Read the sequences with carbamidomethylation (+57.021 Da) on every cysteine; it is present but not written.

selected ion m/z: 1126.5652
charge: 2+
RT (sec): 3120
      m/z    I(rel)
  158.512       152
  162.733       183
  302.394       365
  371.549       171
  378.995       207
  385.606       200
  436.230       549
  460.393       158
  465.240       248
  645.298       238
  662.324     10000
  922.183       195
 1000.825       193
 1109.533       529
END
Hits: no confident match
Neutral mass: 2251.116 Da

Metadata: Organism(s): Homo sapiens. Conditions of this sample: material: wound fluid; clinical group: fingertip amputation wound; treatment: silicone finger cap. Proteins were cut into peptides with trypsin. The instrument used was Q Exactive HF.